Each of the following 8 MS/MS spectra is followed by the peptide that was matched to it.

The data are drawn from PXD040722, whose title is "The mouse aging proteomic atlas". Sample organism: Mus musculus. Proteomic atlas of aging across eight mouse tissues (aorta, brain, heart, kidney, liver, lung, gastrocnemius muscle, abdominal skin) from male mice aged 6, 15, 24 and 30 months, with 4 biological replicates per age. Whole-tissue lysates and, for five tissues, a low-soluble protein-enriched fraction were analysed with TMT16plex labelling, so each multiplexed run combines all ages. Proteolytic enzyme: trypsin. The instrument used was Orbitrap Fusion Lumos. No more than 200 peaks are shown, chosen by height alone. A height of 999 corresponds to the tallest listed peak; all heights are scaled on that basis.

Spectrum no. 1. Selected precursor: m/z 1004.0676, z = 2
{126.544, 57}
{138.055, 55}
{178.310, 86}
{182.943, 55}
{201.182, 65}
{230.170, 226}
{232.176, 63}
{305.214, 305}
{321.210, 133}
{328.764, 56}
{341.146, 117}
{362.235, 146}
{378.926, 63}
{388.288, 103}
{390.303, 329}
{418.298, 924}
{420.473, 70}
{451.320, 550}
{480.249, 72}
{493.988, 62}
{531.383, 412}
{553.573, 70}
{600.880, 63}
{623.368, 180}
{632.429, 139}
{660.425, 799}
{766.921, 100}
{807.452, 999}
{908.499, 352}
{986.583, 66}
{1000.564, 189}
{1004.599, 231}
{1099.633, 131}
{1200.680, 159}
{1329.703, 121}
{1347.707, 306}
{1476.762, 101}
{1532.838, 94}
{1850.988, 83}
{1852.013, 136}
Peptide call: [+304.2071]-IIEPNEVTPSGDK[+304.2071], probability 99%
Molecular formula: C76[13C]14H149N17[15N]4O29 | Mass error: +1.3 ppm | Share of listed intensity explained: 74%
Labelled peaks: {"451.320": "y1", "623.368": "y3", "807.452": "y5", "908.499": "y6", "1347.707": "y10", "1476.762": "y11", "418.298": "b1", "531.383": "b2", "660.425": "b3", "1000.564": "b6", "1099.633": "b7", "1200.680": "b8", "1329.703": "y10-H2O", "390.303": "a1", "632.429": "a3", "341.146": "internal EPN", "305.214": "tag ion"}

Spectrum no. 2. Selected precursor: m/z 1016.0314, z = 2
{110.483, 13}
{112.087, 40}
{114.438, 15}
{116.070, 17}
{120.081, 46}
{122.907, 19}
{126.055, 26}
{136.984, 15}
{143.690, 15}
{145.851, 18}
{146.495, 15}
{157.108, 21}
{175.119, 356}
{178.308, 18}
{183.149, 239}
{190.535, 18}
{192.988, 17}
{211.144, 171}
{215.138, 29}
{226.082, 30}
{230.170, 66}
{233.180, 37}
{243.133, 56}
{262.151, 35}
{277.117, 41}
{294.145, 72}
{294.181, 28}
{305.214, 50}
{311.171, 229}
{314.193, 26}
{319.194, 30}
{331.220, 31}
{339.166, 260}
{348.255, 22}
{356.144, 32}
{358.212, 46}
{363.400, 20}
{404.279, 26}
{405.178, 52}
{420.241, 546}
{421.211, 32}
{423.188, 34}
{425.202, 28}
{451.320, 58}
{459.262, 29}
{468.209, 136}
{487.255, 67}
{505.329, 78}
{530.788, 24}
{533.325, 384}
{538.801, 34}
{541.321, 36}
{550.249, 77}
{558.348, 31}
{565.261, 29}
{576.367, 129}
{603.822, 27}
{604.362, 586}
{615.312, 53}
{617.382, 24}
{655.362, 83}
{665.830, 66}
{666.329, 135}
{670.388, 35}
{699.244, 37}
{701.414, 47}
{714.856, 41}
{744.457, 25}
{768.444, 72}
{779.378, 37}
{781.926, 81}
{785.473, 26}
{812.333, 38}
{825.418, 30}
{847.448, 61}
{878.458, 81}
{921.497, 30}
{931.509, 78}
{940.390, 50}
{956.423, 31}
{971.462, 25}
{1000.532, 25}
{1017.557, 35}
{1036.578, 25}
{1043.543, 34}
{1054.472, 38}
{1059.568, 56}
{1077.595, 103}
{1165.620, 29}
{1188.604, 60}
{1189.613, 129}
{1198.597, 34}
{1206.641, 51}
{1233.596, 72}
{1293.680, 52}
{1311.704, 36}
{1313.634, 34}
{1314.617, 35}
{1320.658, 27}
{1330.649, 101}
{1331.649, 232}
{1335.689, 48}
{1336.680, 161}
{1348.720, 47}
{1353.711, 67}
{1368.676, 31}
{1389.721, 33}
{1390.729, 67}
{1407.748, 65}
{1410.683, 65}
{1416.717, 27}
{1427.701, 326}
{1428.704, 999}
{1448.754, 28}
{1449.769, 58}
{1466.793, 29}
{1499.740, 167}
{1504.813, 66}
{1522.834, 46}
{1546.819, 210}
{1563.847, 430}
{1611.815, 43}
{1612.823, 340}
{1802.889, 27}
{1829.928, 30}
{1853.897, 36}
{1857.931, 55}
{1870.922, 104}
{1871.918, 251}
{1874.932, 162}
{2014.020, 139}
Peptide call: [+304.2071]-DLAPPPEEC[+45.9877]LQLISR, probability 90%
Labelled peaks: {"175.119": "y1", "262.151": "y2", "878.458": "y7", "1233.596": "y10", "1330.649": "y11", "665.830": "y11^2", "1427.701": "y12", "1611.815": "y14", "420.241": "b1", "533.325": "b2", "604.362": "b3", "701.414": "b4", "157.108": "y1-H2O", "358.212": "y3-NH3", "1410.683": "y12-NH3", "505.329": "a2", "576.367": "a3", "356.144": "internal PEE", "421.211": "internal PPPE", "550.249": "internal PPPEE", "699.244": "internal PPPEEC[+45.9877]", "112.087": "imm(R-NH3)", "305.214": "tag ion"}

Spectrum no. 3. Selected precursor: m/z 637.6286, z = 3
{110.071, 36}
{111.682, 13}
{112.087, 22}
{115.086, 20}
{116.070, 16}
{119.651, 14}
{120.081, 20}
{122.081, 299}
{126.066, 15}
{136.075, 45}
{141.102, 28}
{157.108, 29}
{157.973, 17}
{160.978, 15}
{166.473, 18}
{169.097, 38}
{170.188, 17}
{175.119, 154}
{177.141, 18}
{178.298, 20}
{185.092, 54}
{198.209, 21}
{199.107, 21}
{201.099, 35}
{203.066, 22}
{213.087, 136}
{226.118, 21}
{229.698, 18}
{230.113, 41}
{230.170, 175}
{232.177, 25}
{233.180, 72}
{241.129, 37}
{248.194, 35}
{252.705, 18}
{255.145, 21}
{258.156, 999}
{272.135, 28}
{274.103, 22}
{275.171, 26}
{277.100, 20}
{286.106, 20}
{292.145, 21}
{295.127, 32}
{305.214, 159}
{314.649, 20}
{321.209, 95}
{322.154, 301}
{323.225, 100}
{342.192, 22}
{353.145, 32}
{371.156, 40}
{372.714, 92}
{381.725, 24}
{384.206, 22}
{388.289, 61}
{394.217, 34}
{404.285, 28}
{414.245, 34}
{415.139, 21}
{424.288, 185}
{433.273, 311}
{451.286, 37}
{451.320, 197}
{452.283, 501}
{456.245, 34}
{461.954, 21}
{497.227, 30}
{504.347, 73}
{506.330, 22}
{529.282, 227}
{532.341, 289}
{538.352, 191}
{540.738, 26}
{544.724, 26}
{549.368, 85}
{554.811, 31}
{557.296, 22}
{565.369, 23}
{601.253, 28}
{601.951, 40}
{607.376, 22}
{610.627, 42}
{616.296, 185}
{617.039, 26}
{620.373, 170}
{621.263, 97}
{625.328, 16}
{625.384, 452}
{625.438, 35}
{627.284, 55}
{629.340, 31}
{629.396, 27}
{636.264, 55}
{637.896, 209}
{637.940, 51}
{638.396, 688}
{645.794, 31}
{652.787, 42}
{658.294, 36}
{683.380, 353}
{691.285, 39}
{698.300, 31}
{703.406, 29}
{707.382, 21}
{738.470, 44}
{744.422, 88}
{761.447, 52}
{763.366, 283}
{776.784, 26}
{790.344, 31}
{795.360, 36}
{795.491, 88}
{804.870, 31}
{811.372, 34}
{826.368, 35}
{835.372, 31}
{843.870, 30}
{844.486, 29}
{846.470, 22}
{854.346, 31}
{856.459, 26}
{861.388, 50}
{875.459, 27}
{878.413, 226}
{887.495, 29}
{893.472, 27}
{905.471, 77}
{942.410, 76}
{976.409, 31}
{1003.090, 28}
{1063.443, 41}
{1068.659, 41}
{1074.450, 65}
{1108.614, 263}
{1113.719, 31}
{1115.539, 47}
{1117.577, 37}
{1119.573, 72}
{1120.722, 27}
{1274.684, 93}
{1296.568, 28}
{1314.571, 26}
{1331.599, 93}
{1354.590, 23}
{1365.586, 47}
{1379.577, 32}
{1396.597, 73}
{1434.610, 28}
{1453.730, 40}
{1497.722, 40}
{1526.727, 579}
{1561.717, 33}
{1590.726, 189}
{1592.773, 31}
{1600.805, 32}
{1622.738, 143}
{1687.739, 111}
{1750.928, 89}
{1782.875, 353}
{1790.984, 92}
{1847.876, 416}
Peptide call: [+304.2071]-FPAM[+15.9949]SDAYDRDM[+15.9949]R, probability 90%
Molecular formula: C74[13C]7H124N20[15N]2O27S2 | Mass error: +0.9 ppm | Share of listed intensity explained: 26%
Labelled peaks: {"175.119": "y1", "322.154": "y2", "942.410": "y7", "452.283": "b1", "620.373": "b3", "795.360": "b11^2", "157.108": "y1-H2O", "258.156": "y2-CH4SO", "529.282": "y4-CH4SO", "691.285": "y5-NH3", "854.346": "y6-NH3", "878.413": "y7-CH4SO", "703.406": "b4-CH4SO", "905.471": "b6-CH4SO", "424.288": "a1", "616.296": "precursor-CH4SO^3", "112.087": "imm(R-NH3)", "120.081": "imm(F)", "136.075": "imm(Y)", "305.214": "tag ion"}

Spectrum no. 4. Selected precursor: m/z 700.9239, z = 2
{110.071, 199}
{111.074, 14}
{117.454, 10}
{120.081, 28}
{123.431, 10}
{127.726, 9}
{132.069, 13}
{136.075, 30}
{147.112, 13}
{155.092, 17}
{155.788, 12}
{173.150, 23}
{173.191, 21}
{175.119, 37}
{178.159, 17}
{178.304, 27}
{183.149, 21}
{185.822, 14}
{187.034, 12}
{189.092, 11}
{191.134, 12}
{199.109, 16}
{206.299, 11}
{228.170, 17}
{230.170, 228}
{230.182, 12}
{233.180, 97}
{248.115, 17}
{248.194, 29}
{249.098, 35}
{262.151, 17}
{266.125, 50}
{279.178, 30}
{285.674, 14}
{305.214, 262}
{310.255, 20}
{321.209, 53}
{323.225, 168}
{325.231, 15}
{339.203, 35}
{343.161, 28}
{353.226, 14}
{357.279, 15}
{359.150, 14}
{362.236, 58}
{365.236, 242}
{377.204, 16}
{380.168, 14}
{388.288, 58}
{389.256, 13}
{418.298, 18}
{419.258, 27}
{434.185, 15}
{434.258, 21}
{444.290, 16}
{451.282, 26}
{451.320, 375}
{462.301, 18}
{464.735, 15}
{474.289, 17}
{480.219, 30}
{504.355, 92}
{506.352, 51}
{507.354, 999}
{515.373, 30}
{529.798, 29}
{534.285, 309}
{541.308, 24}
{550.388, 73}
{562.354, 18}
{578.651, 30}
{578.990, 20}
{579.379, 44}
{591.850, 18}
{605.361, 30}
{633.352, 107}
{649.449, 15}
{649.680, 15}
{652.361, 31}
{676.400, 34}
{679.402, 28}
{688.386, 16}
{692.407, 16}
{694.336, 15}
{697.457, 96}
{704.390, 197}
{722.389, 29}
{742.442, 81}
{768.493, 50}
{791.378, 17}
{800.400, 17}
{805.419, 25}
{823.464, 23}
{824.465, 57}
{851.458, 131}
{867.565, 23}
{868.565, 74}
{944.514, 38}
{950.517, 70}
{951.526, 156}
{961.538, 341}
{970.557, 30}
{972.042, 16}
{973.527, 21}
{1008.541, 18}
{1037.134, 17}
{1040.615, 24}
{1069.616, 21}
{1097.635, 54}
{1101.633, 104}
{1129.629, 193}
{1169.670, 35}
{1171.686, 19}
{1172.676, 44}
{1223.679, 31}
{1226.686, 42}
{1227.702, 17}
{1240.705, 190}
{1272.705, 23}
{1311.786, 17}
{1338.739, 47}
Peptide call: [+304.2071]-EAQAFVK[+304.2071], probability 90%
Molecular formula: C52[13C]14H107N11[15N]4O17 | Mass error: +0.9 ppm | Share of listed intensity explained: 21%
Labelled peaks: {"451.320": "y1", "550.388": "y2", "697.457": "y3", "768.493": "y4", "434.258": "b1", "633.352": "b3", "704.390": "b4", "851.458": "b5", "950.517": "b6", "605.361": "a3", "676.400": "a4", "823.464": "a5", "692.407": "precursor-NH3^2", "120.081": "imm(F)", "305.214": "tag ion"}

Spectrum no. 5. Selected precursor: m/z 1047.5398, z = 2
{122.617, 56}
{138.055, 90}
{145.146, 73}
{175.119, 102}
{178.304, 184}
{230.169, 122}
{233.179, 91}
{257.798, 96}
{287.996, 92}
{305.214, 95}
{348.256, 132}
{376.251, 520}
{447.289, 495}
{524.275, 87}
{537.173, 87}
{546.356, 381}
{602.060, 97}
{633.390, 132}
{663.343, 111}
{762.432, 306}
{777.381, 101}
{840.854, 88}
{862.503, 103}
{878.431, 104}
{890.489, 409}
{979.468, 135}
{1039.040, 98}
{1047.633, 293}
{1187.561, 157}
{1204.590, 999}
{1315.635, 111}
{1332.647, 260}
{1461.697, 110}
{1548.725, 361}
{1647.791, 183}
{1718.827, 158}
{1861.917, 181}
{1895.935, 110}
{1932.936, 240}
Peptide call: [+304.2071]-AAVSEQPQTTGGSQATTR, probability 99%
Molecular formula: C79[13C]7H145N25[15N]2O33 | Mass error: -1.1 ppm | Share of listed intensity explained: 68%
Labelled peaks: {"175.119": "y1", "663.343": "y6", "777.381": "y8", "878.431": "y9", "1204.590": "y12", "1332.647": "y13", "1461.697": "y14", "1548.725": "y15", "1647.791": "y16", "1718.827": "y17", "376.251": "b1", "447.289": "b2", "546.356": "b3", "633.390": "b4", "762.432": "b5", "890.489": "b6", "1187.561": "y12-NH3", "348.256": "a1", "305.214": "tag ion"}

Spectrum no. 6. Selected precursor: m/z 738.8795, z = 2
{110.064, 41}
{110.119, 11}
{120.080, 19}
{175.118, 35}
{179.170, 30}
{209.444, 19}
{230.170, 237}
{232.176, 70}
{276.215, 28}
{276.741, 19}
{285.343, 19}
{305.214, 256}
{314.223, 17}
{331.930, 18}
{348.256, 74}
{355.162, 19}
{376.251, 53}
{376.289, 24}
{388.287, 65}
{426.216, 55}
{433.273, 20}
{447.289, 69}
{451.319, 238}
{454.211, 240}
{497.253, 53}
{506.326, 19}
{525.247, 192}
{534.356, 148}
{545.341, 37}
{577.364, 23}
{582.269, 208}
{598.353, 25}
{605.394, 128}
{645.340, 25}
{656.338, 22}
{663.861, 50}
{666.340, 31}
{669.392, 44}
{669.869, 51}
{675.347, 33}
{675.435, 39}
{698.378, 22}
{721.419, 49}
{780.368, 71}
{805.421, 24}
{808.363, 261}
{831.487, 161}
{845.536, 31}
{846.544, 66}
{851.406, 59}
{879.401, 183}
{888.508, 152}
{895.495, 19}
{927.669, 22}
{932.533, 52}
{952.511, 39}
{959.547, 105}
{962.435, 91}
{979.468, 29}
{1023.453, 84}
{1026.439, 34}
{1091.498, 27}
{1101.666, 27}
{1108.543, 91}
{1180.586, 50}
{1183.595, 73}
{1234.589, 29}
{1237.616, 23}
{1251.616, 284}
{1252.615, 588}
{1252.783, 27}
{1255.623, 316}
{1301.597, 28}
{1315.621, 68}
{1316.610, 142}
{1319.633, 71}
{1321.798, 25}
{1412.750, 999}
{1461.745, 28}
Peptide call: [+304.2071]-C[+45.9877]AGPEAM[+15.9949]K[+304.2071], probability 90%
Labelled peaks: {"451.319": "y1", "598.353": "y2", "669.392": "y3", "895.495": "y5", "952.511": "y6", "454.211": "b1", "525.247": "b2", "582.269": "b3", "808.363": "b5", "879.401": "b6", "1026.439": "b7", "534.356": "y2-CH4SO", "605.394": "y3-CH4SO", "831.487": "y5-CH4SO", "888.508": "y6-CH4SO", "959.547": "y7-CH4SO", "962.435": "b7-CH4SO", "426.216": "a1", "497.253": "a2", "780.368": "a5", "851.406": "a6", "355.162": "internal AGPE", "305.214": "tag ion"}

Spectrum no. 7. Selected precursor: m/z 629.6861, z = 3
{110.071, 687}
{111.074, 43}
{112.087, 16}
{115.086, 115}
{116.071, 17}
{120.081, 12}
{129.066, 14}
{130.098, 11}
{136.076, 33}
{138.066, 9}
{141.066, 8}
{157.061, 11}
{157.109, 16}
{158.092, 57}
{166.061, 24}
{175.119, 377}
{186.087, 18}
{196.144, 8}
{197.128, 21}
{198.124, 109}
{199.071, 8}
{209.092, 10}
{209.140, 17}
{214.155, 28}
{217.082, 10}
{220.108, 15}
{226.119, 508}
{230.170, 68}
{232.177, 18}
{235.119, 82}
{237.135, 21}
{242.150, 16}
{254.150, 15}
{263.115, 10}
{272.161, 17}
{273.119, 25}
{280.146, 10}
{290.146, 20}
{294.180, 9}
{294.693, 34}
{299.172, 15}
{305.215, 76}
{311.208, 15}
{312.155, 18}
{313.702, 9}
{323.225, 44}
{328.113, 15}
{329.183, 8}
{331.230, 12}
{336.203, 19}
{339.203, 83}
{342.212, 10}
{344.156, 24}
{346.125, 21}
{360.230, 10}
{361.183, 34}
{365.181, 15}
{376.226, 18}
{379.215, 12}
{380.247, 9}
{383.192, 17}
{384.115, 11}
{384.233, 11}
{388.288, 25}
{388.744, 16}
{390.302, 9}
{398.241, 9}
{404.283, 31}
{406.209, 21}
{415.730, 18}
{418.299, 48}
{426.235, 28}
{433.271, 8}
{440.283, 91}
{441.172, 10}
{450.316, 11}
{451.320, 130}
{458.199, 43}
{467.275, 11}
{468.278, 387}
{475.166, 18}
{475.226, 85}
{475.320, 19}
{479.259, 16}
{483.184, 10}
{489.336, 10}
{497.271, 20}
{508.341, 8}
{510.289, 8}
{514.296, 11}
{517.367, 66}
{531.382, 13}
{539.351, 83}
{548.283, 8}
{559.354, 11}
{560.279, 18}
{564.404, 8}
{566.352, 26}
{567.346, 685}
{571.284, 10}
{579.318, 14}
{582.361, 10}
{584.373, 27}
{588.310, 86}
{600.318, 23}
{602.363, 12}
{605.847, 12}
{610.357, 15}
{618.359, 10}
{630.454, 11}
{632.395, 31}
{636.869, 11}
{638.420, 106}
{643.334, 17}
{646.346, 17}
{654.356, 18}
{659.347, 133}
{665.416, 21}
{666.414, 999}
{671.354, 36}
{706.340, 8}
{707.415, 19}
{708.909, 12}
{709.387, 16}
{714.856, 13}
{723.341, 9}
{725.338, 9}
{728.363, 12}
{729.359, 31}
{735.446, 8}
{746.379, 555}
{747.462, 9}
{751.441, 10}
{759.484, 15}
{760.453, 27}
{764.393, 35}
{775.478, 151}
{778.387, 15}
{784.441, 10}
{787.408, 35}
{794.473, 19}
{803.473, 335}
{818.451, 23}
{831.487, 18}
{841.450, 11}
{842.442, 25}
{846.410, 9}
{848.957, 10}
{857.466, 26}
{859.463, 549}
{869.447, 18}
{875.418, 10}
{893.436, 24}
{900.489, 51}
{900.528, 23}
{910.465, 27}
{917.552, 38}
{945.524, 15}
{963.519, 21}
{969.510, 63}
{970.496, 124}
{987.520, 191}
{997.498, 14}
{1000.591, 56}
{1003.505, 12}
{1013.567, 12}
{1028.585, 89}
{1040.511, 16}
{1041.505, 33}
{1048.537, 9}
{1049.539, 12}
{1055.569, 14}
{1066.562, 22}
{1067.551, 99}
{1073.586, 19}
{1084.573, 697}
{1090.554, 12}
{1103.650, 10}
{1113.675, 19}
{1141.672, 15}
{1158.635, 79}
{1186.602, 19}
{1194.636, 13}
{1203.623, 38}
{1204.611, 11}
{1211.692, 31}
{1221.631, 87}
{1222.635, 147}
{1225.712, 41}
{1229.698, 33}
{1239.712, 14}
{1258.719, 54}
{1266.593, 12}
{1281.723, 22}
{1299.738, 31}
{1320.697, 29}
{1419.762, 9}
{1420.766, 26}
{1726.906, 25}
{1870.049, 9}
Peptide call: [+304.2071]-YVVHPQISALNADR, probability 99%
Molecular formula: C78[13C]7H136N22[15N]2O24 | Mass error: +1.6 ppm | Share of listed intensity explained: 75%
Labelled peaks: {"175.119": "y1", "290.146": "y2", "361.183": "y3", "475.226": "y4", "588.310": "y5", "659.347": "y6", "746.379": "y7", "859.463": "y8", "987.520": "y9", "1084.573": "y10", "1221.631": "y11", "1320.697": "y12", "1419.762": "y13", "468.278": "b1", "567.346": "b2", "666.414": "b3", "803.473": "b4", "900.528": "b5", "1028.585": "b6", "1141.672": "b7", "1299.738": "b9", "157.109": "y1-H2O", "158.092": "y1-NH3", "273.119": "y2-NH3", "344.156": "y3-NH3", "458.199": "y4-NH3", "571.284": "y5-NH3", "728.363": "y7-H2O", "729.359": "y7-NH3", "365.181": "y7-NH3^2", "841.450": "y8-H2O", "842.442": "y8-NH3", "969.510": "y9-H2O", "970.496": "y9-NH3", "1066.562": "y10-H2O", "1067.551": "y10-NH3", "1203.623": "y11-H2O", "1204.611": "y11-NH3", "605.847": "b8-H2O^2", "1281.723": "b9-H2O", "440.283": "a1", "539.351": "a2", "638.420": "a3", "775.478": "a4", "1000.591": "a6", "1113.675": "a7", "186.087": "internal NA", "198.124": "internal PQ-CO", "209.140": "internal VH-CO", "214.155": "internal QI-CO", "226.119": "internal PQ", "235.119": "internal HP", "237.135": "internal VH", "242.150": "internal QI", "254.150": "internal ISA-H2O", "272.161": "internal ISA", "299.172": "internal ALN", "329.183": "internal QIS", "336.203": "internal VVH", "339.203": "internal PQI", "426.235": "internal PQIS", "497.271": "internal PQISA", "610.357": "internal PQISAL", "110.071": "imm(H)", "112.087": "imm(R-NH3)", "136.076": "imm(Y)", "305.215": "tag ion", "111.074": "imm(H) iso1"}

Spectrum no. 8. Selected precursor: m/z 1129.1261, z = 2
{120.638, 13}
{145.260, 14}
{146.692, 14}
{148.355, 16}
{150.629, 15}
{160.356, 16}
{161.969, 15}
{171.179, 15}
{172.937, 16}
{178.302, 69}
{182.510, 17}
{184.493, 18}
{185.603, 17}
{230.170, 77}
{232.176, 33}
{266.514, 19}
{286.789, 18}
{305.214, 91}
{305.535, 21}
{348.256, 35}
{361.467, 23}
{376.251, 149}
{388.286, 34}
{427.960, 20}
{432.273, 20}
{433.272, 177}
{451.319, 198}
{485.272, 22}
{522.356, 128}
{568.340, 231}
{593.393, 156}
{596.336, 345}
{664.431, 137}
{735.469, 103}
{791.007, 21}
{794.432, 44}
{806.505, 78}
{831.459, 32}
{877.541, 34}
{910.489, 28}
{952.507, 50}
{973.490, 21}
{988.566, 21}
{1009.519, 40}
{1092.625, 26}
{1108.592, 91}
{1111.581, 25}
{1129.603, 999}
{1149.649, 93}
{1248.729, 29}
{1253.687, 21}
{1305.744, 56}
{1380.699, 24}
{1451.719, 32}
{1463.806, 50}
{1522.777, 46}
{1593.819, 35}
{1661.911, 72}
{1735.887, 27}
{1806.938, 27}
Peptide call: [+304.2071]-AGYPTGTGVGSQAAAAAAK[+304.2071], probability 99%
Molecular formula: C86[13C]14H163N23[15N]4O31 | Mass error: +0.8 ppm | Share of listed intensity explained: 61%
Labelled peaks: {"451.319": "y1", "522.356": "y2", "593.393": "y3", "664.431": "y4", "735.469": "y5", "806.505": "y6", "877.541": "y7", "1092.625": "y9", "1149.649": "y10", "1248.729": "y11", "1305.744": "y12", "1463.806": "y14", "1661.911": "y16", "831.459": "y16^2", "376.251": "b1", "433.272": "b2", "596.336": "b3", "794.432": "b5", "952.507": "b7", "1009.519": "b8", "1108.592": "b9", "1380.699": "b12", "1522.777": "b14", "1593.819": "b15", "1735.887": "b17", "1806.938": "b18", "988.566": "y8-NH3", "348.256": "a1", "568.340": "a3", "305.214": "tag ion"}